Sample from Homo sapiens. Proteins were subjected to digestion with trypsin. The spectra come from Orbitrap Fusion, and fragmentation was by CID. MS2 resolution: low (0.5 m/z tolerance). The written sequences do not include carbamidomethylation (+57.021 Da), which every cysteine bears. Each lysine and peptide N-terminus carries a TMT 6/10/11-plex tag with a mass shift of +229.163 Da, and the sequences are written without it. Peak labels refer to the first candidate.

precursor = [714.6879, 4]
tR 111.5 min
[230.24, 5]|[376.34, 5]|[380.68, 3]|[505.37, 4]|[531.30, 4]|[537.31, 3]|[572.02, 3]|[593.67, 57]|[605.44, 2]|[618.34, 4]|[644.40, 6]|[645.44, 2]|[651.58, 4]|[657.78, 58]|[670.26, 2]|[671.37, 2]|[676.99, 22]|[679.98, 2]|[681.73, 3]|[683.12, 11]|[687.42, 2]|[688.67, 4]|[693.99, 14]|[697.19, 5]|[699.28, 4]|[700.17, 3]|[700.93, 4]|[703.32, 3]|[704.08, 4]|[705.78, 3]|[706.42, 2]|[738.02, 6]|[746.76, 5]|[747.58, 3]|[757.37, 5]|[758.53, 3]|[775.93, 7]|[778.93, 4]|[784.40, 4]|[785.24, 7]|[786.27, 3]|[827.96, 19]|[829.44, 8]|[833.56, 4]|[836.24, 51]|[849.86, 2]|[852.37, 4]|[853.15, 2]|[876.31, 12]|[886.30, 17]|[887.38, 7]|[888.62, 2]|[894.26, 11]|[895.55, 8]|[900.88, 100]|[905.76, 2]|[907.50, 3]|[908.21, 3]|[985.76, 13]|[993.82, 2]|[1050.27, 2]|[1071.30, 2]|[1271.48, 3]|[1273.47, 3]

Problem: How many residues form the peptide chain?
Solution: A total of 17 residues.

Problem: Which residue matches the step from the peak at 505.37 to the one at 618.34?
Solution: Observed difference: 112.97. Matching residue: leucine or isoleucine (L/I). Residue mass: 113.08.

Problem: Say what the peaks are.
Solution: y1 +K 376.34 | y2 +E 505.37 | y3 +I 618.34 | y6++ +KPL 593.67 | y11++ 985.76 | y11+++ 657.78 | y12++ +E 1050.27 | b3 +ATE 531.30 | b4 +I 644.40 | b5 +I 757.37 | b6 +E 886.30 | b11++ 836.24 | b12+++ +K 676.99 | b4 iso1 645.44 | b5 iso1 758.53 | b6 iso1 887.38

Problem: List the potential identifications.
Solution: ATEIIEPSKQDKPLIEK
Conf.: confident, 99%